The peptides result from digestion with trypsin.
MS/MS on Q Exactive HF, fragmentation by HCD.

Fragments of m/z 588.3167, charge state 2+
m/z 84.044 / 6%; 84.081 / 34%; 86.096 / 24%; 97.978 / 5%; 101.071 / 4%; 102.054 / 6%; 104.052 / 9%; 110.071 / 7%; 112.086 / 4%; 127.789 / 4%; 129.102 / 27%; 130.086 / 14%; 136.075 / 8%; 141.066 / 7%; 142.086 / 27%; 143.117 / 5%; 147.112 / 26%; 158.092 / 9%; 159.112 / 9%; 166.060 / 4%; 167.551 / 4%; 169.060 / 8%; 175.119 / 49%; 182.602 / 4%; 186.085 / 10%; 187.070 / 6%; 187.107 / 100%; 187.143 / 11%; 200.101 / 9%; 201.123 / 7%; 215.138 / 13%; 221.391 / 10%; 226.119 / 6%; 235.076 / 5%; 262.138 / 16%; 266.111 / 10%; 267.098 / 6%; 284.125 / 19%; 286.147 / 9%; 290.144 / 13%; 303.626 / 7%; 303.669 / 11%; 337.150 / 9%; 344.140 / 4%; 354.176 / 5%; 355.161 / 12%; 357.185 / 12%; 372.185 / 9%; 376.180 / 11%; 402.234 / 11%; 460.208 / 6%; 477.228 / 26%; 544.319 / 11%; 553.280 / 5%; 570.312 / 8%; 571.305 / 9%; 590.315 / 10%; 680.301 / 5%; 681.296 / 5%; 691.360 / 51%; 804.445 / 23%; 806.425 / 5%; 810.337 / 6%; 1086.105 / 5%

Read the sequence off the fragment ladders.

Precursor m/z 588.3167, charge 2+, neutral mass 1174.619 Da.

Starting from water plus a proton (19.018), the y series reads from the C-terminus:
y1 147.112: +128.094 = K
y2 262.138: +115.026 = D
y3 376.180: +114.042 = N
y4 477.228: +101.048 = T
y5 590.315: +113.087 = L/I
y6 691.360: +101.045 = T
y7 804.445: +113.085 = L/I
Whole peptide (MH+) minus the last y ion: 371.18 = a stretch that the mass alone does not identify

Putting the steps together: <gap 371.18>LTLTNDK. This is not a full sequence. L is written for L/I.

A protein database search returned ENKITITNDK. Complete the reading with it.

371.18 Da is ENK, whose residues add up to 371.180.
Whole peptide: calculated 1174.619 Da, measured 1174.619.

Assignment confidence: 99%
Annotation:
84.044 Imm-E-H2O
84.081 Imm-K-NH3
86.096 Imm-L/I
102.054 a1
129.102 y1-H2O
130.086 y1-NH3
147.112 y1
262.138 y2
354.176 b3-H2O
355.161 b3-NH3
372.185 b3
376.180 y3
460.208 y4-NH3
477.228 y4
590.315 y5
691.360 y6
804.445 y7